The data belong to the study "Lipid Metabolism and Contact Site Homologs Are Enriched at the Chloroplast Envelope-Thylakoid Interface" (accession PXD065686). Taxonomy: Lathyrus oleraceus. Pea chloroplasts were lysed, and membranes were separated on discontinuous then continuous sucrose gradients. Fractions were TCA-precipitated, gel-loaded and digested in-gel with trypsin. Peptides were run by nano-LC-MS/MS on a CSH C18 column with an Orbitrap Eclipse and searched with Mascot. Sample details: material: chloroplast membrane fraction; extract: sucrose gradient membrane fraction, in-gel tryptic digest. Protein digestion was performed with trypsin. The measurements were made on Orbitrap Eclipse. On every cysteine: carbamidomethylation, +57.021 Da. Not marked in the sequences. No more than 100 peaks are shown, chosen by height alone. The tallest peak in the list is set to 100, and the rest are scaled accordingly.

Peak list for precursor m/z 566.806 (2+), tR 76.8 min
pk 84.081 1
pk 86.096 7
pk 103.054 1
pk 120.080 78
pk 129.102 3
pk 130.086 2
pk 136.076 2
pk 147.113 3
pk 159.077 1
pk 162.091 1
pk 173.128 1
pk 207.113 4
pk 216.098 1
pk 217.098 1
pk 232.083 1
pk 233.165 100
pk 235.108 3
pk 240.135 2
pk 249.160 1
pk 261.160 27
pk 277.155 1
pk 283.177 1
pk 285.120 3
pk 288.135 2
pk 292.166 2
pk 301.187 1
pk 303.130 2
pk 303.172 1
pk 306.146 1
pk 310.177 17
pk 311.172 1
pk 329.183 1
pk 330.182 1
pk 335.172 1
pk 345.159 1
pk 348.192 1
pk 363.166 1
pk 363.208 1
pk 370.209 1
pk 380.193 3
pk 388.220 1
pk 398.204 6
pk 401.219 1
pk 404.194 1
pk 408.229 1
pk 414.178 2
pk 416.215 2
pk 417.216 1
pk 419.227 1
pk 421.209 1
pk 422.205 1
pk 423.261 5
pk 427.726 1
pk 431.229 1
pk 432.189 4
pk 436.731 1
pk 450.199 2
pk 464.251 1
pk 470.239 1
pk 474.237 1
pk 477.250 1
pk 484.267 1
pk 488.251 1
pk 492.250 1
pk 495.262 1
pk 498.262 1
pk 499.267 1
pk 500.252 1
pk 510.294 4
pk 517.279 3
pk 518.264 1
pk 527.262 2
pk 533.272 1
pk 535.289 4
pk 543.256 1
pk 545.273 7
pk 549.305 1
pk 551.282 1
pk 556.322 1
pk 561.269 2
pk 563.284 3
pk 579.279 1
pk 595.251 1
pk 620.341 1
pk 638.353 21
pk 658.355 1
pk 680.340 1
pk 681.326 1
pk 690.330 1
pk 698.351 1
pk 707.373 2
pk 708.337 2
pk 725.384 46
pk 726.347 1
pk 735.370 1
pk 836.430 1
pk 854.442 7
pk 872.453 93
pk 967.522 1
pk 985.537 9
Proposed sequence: FLFSAGSIYK
Chance of being right: 99%
Runners-up: none close
Elemental formula: C56H81N11O14
Intensity explained: 85%
Backbone bonds with an ion: 8 of 9
Protein's organism: Pisum sativum
Precursor neutral mass: 1131.597 Da
Residues the ladder does not order: A5-G6
Ion assignments:
147.113 y1
310.177 y2
423.261 y3
510.294 y4
638.353 y6
725.384 y7
872.453 y8
436.731 y8 2+
985.537 y9
261.160 b2
408.229 b3
495.262 b4
129.102 y1-H2O
130.086 y1-NH3
292.166 y2-H2O
549.305 y5-H2O
620.341 y6-H2O
707.373 y7-H2O
854.442 y8-H2O
427.726 y8-H2O 2+
967.522 y9-H2O
484.267 y9-H2O 2+
477.250 b4-H2O
233.165 a2
159.077 internal-SA
207.113 internal-FS-CO
216.098 internal-SAG
217.098 internal-FS-H2O
235.108 internal-FS
249.160 internal-IY-CO
277.155 internal-IY
288.135 internal-FSA-H2O
303.130 internal-SAGS
306.146 internal-FSA
329.183 internal-AGSI
330.182 internal-LFS-H2O
348.192 internal-LFS
363.166 internal-FSAG
419.227 internal-LFSA
421.209 internal-GSIY
84.081 Imm-K-NH3
86.096 Imm-L/I
120.080 Imm-F
136.076 Imm-Y